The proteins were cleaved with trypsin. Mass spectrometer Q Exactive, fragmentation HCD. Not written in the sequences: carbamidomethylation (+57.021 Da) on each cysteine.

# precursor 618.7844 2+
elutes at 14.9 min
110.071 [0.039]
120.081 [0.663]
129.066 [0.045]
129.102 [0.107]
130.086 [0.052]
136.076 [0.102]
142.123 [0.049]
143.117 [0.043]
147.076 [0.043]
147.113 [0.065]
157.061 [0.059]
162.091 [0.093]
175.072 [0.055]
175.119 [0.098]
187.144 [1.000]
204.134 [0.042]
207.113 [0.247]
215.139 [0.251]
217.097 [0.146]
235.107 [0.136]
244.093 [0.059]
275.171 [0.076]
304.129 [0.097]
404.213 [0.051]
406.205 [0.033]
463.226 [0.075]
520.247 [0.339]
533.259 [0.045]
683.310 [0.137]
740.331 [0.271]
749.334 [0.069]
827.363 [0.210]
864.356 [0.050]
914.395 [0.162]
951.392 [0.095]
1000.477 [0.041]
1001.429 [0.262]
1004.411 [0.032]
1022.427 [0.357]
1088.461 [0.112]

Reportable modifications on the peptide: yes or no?
No reportable modification.

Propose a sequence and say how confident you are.
TIASDSEEEAGK
Conf.: 99%
Other contenders: none close

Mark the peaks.
129.102: y1-H2O | 130.086: y1-NH3 | 147.113: y1 | 187.144: a2 | 204.134: y2 | 215.139: b2 | 275.171: y3 | 404.213: y4 | 533.259: y5 | 749.334: y7 | 864.356: y8 | 951.392: y9 | 1004.411: y10-H2O | 1022.427: y10
Another precursor seems to contribute: FSSSSGYGGGSSR (2+, m/z 618.27): 175.119: y1 | 235.107: b2 | 406.205: y4 | 463.226: y5 | 520.247: y6 | 683.310: y7 | 740.331: y8 | 827.363: y9 | 914.395: y10 | 1001.429: y11 | 1088.461: y12